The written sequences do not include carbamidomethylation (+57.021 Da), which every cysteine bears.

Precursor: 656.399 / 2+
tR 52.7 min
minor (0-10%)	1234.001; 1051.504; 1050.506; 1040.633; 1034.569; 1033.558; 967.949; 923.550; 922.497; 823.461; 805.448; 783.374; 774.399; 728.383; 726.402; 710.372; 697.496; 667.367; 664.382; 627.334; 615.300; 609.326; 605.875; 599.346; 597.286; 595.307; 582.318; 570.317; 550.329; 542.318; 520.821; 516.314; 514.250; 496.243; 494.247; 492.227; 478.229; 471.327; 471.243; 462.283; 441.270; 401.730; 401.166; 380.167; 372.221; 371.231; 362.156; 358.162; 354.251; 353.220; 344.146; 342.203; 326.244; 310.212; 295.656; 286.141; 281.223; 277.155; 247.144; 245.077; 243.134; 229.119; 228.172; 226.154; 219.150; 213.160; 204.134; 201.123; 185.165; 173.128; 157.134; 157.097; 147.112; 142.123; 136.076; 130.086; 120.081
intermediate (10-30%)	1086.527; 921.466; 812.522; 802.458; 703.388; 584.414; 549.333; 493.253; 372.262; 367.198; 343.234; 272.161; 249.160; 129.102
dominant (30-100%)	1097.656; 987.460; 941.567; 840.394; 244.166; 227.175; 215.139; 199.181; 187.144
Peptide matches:
1. TLGVEDILVKPK	confident, 99%
Formula: C60H106N14O18
Bond coverage: 11 of 11
Organism: Homo sapiens
Order not fixed by the main ion series: none
Fragment ions: 147.112 y1+; 244.166 y2+; 372.262 y3+; 471.327 y4+; 584.414 y5+; 697.496 y6+; 812.522 y7+; 941.567 y8+; 1040.633 y9+; 520.821 y9++; 1097.656 y10+; 549.333 y10++; 605.875 y11++; 215.139 b2+; 272.161 b3+; 371.231 b4+; 615.300 b6+; 728.383 b7+; 129.102 y1-H2O+; 130.086 y1-NH3+; 226.154 y2-H2O+; 354.251 y3-H2O+; 923.550 y8-H2O+; 462.283 y8-H2O++; 353.220 b4-H2O+; 597.286 b6-H2O+; 710.372 b7-H2O+; 823.461 b8-H2O+; 187.144 a2+; 343.234 a4+; 157.097 int. GV; 185.165 int. LV-CO; 199.181 int. IL-CO; 201.123 int. VE-CO; 213.160 int. LV; 227.175 int. IL; 228.172 int. VK; 229.119 int. VE; 245.077 int. ED; 286.141 int. GVE; 326.244 int. ILV; 342.203 int. DIL; 344.146 int. VED; 358.162 int. EDI; 401.166 int. GVED; 441.270 int. DILV; 471.243 int. EDIL

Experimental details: The sample analysed here came from Homo sapiens. Fragmented using HCD.